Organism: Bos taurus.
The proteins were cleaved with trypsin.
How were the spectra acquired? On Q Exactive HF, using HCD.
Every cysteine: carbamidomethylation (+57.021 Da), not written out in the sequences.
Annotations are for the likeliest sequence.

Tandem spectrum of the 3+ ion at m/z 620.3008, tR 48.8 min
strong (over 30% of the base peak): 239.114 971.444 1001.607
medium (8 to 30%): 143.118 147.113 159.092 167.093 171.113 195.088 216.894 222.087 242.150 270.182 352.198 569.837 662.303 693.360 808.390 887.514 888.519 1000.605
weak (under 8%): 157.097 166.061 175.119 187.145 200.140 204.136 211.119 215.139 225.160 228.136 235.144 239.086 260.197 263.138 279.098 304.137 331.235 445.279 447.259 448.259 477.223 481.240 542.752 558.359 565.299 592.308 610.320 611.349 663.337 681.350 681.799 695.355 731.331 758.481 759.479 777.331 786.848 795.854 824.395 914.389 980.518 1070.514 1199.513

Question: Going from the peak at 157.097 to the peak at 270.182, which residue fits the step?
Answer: The gap equals 113.085 and corresponds to leucine or isoleucine (L/I), which has a residue mass of 113.084.

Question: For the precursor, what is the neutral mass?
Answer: Multiplying (m/z − 1.00728) by 3 gives a neutral mass of 1857.881 Da.

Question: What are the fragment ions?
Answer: 157.097 b(2)+, 175.119 y(1)+, 239.114 y(4)++, 270.182 b(3)+, 477.223 y(4)+, 542.752 y(10)++, 662.303 y(6)+, 681.799 y(12)++, 731.331 y(13)++, 777.331 y(7)+, 786.848 y(14)-NH3++, 914.389 y(8)+, 1199.513 y(11)+

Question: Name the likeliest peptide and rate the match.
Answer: GVIQVYDLGHDGQGMNR
Match probability: 0.99
Likely co-fragmented peptide: THIETVINALK (2+), giving 147.113 y(1)+, 260.197 y(2)+, 331.235 y(3)+, 352.198 b(3)+, 445.279 y(4)+, 481.240 b(4)+, 558.359 y(5)+, 758.481 y(7)+, 887.514 y(8)+, 1000.605 y(9)+